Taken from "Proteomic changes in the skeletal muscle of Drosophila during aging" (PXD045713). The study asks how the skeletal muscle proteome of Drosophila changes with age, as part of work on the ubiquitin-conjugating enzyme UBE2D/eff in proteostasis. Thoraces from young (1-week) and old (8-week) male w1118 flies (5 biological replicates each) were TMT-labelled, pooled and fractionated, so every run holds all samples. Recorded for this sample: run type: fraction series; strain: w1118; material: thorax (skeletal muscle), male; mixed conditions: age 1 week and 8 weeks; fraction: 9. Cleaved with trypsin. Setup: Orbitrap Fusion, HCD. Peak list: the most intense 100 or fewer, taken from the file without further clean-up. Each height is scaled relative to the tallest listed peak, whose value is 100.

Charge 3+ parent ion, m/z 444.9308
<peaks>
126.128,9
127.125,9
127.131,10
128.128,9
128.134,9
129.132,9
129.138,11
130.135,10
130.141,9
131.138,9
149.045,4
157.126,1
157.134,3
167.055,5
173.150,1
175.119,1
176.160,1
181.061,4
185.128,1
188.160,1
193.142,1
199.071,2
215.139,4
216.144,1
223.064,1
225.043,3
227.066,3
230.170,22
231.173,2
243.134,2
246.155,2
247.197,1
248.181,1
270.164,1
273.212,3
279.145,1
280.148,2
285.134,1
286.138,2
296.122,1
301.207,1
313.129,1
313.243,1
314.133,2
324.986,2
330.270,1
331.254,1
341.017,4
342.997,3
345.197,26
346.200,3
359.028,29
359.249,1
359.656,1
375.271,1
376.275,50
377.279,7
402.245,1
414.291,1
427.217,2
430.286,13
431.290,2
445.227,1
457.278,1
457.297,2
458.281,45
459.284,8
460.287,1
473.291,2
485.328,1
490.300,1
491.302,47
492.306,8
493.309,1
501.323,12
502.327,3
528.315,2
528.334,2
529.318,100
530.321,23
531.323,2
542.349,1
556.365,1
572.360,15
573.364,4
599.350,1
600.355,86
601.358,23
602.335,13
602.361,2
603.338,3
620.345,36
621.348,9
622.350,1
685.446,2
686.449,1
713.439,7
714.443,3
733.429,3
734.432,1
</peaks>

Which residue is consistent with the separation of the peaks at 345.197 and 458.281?
The two peaks differ by 113.084; this matches leucine or isoleucine (L/I), residue mass 113.084.

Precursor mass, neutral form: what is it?
M = (m/z − 1.00728) × 3 = 1331.771 Da.

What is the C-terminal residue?
K, lysine.

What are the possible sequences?
(tmt)-DLAALEDK(tmt)
Assignment confidence: almost certain
Competing matches: nothing close

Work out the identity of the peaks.
* 376.275 = y1+
* 491.302 = y2+
* 246.155 = y2++
* 620.345 = y3+
* 733.429 = y4+
* 345.197 = b1+
* 458.281 = b2+
* 529.318 = b3+
* 600.355 = b4+
* 713.439 = b5+
* 359.249 = y1-NH3+
* 473.291 = y2-H2O+
* 602.335 = y3-H2O+
* 430.286 = a2+
* 501.323 = a3+
* 572.360 = a4+
* 685.446 = a5+
* 157.134 = internal LA-CO
* 185.128 = internal LA
* 215.139 = internal LE-CO
* 243.134 = internal LE
* 230.170 = tag ion
* 126.128 = reporter ion
* 127.125 = reporter ion
* 127.131 = reporter ion
* 128.128 = reporter ion
* 128.134 = reporter ion
* 129.132 = reporter ion
* 129.138 = reporter ion
* 130.135 = reporter ion
* 130.141 = reporter ion
* 131.138 = reporter ion
* 216.144 = internal LE-CO 13C
* 231.173 = tag ion 13C
* 346.200 = b1+ 13C
* 377.279 = y1+ 13C
* 431.290 = a2+ 13C
* 459.284 = b2+ 13C
* 460.287 = b2+ 13C2
* 492.306 = y2+ 13C
* 493.309 = y2+ 13C2
* 502.327 = a3+ 13C
* 530.321 = b3+ 13C
* 531.323 = b3+ 13C2
* 573.364 = a4+ 13C
* 601.358 = b4+ 13C
* 602.361 = b4+ 13C2
* 603.338 = y3-H2O+ 13C
* 621.348 = y3+ 13C
* 622.350 = y3+ 13C2
* 686.449 = a5+ 13C
* 714.443 = b5+ 13C
* 734.432 = y4+ 13C